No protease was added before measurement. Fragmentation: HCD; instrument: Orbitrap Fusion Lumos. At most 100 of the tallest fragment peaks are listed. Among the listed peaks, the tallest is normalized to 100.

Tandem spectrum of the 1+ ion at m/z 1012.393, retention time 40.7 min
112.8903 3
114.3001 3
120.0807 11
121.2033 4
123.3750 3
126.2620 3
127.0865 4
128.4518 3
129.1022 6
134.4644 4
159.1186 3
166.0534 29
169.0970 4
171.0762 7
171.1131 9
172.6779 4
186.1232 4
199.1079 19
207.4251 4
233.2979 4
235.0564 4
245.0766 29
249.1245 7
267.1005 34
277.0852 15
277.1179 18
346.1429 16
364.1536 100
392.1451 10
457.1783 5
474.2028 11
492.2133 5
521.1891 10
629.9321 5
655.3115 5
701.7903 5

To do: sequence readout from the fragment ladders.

Converting the precursor at m/z 1012.393 (1+) to neutral mass gives 1011.386 Da.

y series read C-terminus first; origin at water plus a proton (19.018):
y1 166.0534: +147.0356 = M(+15.99)
y2 267.1005: +101.0471 = T
y3 364.1536: +97.0531 = P
y4 492.2133: +128.0597 = Q
From the last y ion to the whole peptide (MH+): 520.18 = residues left unassigned

From a start of one proton (1.007), the b ions read from the N-terminal end:
b2 245.0766: +244.0693 = perhaps D + E, or M(+15.99) + P (order unknown)
b3 392.1451: +147.0685 = F
b4 521.1891: +129.0440 = E

These singly charged ions give only part of the sequence: (244.0693 Da)FEQPTM[Oxidation].

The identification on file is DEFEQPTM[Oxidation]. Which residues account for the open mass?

DE weighs 244.070, for the gap of 244.0693.
Peptide mass: 1011.386 Da (calculated).

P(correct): 0.99
Ion assignments: F immonium (120.0807); y1 (166.0534); int(PT-CO) (171.1131); int(PT) (199.1079); b2 (245.0766); int(EF-CO) (249.1245); y2 (267.1005); int(EF) (277.1179); y3-H2O (346.1429); y3 (364.1536); b3 (392.1451); y4-H2O (474.2028); y4 (492.2133); b4 (521.1891)